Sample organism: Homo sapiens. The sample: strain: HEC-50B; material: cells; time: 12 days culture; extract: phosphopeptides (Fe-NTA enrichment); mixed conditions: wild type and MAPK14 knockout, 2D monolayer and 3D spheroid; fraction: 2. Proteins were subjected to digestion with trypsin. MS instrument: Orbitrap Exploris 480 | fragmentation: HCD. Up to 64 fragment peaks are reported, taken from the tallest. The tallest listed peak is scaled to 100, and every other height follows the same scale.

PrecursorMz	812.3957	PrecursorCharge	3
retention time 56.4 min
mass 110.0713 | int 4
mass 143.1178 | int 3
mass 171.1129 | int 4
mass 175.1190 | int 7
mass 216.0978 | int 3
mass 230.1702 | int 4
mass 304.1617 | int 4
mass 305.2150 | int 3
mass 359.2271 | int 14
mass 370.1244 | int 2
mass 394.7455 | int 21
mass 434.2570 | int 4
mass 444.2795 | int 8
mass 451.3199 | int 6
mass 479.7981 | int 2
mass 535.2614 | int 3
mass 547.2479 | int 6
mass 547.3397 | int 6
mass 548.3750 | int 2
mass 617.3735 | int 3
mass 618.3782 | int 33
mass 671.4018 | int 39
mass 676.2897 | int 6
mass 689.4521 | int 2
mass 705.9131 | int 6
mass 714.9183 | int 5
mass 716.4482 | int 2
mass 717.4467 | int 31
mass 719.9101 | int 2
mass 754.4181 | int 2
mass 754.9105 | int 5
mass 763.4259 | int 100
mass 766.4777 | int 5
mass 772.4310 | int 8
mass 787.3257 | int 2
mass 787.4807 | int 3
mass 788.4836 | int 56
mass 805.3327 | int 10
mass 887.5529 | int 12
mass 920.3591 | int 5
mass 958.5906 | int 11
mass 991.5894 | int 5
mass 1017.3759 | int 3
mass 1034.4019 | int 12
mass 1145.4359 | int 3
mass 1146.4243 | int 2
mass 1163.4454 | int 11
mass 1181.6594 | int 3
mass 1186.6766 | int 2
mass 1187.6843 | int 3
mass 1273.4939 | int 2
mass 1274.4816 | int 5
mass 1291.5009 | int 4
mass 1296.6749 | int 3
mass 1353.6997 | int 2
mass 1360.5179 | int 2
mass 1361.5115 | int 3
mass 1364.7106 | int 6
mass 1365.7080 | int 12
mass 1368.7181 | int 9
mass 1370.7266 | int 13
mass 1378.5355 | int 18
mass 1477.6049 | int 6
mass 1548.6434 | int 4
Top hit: (+304.21)-ELAVAVAVSQENDEENEER
Probability correct: 90%
Mods: a TMTpro tag on the N-terminus; Monoisotopic mass: 2434.1784 Da; Protein match: Peptidylprolyl isomerase domain and WD repeat-containing protein 1 (PPWD1, Q96BP3); Protein positions: 31-49; Stretches of unproven order: N16-E17
Annotation: b5+ 788.4836, b3+ 618.3782, b4+ 717.4467, y11+ 1378.5355, b6+ 887.5529, y8+ 1034.4019, b7+ 958.5906, y9+ 1163.4454, y6+ 805.3327, y1+ 175.1190, b2+ 547.3397, y4+ 547.2479, y12+ 1477.6049, y5+ 676.2897, y10-NH3+ 1274.4816, y7+ 920.3591, y10+ 1291.5009, int. AV 171.1129, y2+ 304.1617, y13+ 1548.6434, b1+ 434.2570, int. SQ 216.0978, y11-NH3+ 1361.5115, y8-NH3+ 1017.3759, int. AV-CO 143.1178, y9-H2O+ 1145.4359, intact tag 305.2150, y6-H2O+ 787.3257, y11-H2O+ 1360.5179, y10-H2O+ 1273.4939, a4+ 689.4521, y9-NH3+ 1146.4243